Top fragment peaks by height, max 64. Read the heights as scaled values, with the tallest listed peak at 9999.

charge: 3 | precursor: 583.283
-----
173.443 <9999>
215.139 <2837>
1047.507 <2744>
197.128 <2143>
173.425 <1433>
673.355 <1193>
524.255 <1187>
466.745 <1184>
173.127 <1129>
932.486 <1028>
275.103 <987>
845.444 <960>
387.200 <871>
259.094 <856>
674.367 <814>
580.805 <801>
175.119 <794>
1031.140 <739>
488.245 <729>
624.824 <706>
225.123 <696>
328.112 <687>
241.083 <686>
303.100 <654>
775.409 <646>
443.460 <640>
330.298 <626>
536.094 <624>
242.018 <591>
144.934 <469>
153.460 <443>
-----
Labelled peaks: y1 at 175.119; a2 at 215.139; b2-H2O at 225.123; y3 at 387.200; y9²⁺ at 466.745; y4 at 488.245; y10²⁺ at 524.255; y11²⁺ at 580.805; y6 at 673.355; y8 at 845.444; y9 at 932.486; y10 at 1047.507
Call: EIEESIDSATGKTPDR (very high)
Modified residues: none
Monoisotopic mass: 1746.8272 Da
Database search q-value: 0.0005
Precursor neutral mass: 1746.827 Da
Residues the ladder does not order: E1-S5, A9-T10, G11-K12, P14-D15

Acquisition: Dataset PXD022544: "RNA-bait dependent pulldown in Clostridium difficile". The sample was prepared from Clostridioides difficile 630. The sample: strain: 630; material: cell lysate; extract: RNA-bait pull-down eluate (streptavidin beads). Protein digestion was performed with trypsin. Fragmentation was carried out by HCD, with Orbitrap Fusion as the instrument.